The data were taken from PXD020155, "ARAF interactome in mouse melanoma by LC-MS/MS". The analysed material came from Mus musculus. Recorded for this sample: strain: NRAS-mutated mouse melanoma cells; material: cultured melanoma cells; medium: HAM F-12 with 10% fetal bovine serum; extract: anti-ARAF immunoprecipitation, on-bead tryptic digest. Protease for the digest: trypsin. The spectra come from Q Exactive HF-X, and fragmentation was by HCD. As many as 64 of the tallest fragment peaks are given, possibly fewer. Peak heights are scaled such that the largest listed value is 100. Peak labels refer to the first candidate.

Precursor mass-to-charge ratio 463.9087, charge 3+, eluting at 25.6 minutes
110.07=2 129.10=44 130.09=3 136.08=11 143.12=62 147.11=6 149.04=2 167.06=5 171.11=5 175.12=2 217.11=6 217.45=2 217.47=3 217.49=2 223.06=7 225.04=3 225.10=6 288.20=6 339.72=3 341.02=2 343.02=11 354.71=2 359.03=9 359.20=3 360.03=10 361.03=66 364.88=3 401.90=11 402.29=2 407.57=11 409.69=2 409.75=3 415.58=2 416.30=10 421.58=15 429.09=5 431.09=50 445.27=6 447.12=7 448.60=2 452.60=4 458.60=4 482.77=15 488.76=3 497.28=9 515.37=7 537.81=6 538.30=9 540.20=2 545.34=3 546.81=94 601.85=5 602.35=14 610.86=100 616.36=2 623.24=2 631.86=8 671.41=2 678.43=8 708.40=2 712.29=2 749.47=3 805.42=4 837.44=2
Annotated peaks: 147.11 = y(1) +K | 402.29 = y(3) +RV | 515.37 = y(4) +I | 678.43 = y(5) +Y | 339.72 = y(5)++ | 749.47 = y(6) +A | 225.10 = b(2) +SH | 540.20 = b(5) +EGE | 712.29 = b(7) +TA | 129.10 = y(1)-H2O | 130.09 = y(1)-NH3 | 623.24 = b(6)-H2O | 110.07 = immonium H | 136.08 = immonium Y
Matches:
  SHEGETAYIRVK (0.90)
Modifications: none; Theoretical neutral mass: 1388.7048 Da; Share of listed intensity explained: 14%; Backbone bonds with an ion: 7 of 11; Organism: Mus musculus; Measured neutral mass: 1388.704 Da; Residues the ladder does not order: S1-H2, E3-E5, R10-V11